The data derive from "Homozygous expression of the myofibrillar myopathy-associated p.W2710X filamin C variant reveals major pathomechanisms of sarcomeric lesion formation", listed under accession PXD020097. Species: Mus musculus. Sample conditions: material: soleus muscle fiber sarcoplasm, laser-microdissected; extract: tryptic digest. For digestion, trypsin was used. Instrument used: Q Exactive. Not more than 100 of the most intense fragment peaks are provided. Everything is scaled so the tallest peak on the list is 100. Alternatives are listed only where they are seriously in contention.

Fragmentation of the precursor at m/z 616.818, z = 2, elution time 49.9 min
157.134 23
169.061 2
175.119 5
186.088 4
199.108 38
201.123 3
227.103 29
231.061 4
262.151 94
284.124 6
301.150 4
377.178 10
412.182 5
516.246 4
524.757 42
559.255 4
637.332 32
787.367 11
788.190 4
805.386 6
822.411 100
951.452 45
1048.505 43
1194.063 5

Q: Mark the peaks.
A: 157.134 = a2, 175.119 = y1, 186.088 = int GQ, 199.108 = int PE-CO, 227.103 = int PE, 262.151 = y2, 284.124 = int PEG, 377.178 = y3, 412.182 = int PEGQ, 516.246 = y9-NH3(2+), 524.757 = y9(2+), 559.255 = int PEGQF, 637.332 = y5, 805.386 = y7-NH3, 822.411 = y7, 951.452 = y8, 1048.505 = y9

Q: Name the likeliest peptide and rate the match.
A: AIPEGQFIDSR
Probability: 0.99

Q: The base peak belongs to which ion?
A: At m/z 822.411 the ion is y7, which denotes the last 7 residues (GQFIDSR), charge 1+.

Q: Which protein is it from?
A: Myosin-6 (Myh6, Q02566), residues 731 to 741 (not unique: other genes encoding it, 1).

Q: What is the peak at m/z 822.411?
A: m/z 822.411 is due to y7, that is, the last 7 residues (GQFIDSR), charge 1+.

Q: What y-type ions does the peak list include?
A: y1, y2, y3, y5, y7, y8 and y9.